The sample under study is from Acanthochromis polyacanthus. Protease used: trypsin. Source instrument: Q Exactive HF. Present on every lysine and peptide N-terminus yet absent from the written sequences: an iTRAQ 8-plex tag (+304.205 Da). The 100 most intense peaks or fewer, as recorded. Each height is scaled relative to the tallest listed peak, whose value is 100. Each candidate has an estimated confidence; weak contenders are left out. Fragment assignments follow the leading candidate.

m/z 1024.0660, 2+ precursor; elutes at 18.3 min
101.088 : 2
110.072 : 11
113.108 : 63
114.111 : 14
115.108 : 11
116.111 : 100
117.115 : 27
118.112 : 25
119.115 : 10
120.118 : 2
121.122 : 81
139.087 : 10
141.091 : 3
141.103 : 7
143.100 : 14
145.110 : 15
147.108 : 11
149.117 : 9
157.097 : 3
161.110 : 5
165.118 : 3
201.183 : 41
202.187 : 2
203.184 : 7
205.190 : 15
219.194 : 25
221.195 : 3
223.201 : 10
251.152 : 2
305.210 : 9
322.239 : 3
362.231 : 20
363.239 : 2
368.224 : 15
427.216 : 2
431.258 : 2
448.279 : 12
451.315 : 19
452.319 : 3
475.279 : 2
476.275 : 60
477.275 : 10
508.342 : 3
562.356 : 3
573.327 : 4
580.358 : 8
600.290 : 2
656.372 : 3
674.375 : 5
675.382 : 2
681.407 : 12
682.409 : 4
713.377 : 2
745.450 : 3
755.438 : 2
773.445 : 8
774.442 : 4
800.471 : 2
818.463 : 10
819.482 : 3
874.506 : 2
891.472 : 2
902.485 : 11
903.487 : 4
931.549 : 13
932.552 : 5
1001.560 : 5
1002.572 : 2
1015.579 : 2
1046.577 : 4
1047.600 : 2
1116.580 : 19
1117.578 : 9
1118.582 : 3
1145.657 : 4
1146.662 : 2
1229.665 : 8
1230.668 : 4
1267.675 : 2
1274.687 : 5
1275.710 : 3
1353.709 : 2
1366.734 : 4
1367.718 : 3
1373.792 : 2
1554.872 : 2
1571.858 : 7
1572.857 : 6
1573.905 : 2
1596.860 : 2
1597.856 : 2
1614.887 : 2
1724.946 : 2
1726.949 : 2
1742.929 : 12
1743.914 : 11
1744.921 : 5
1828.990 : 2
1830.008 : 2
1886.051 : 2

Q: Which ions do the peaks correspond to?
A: y1 451.315 | y2 580.358 | y3 681.407 | y4 818.463 | y5 931.549 | y6 1046.577 | y7 1145.657 | y8 1274.687 | y11 1571.858 | b1 362.231 | b2 476.275 | b3 573.327 | b4 674.375 | b5 773.445 | b6 902.485 | b7 1001.560 | b8 1116.580 | b9 1229.665 | b10 1366.734 | y2-H2O 562.356 | b4-H2O 656.372 | b5-H2O 755.438 | a2 448.279 | a5 745.450 | int(LH) 251.152 | int(PTVE) 427.216 | immonium H 110.072 | tag ion 305.210 | reporter 113.108 | reporter 114.111 | reporter 115.108 | reporter 116.111 | reporter 117.115 | reporter 118.112 | reporter 119.115 | reporter 120.118 | reporter 121.122 | b1 isotope 363.239 | y1 isotope 452.319 | b2 isotope 477.275 | b4 isotope 675.382 | y3 isotope 682.409 | b5 isotope 774.442 | b6 isotope 903.487 | y5 isotope 932.552 | b7 isotope 1002.572 | b8 isotope 1117.578 | b8 2nd isotope 1118.582 | y7 isotope 1146.662 | b9 isotope 1230.668 | y11 isotope 1572.857

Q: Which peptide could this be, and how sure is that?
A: {"GNPTVEVDLHTEK": "99%"}

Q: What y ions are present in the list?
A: y1, y2, y3, y4, y5, y6, y7, y8 and y11.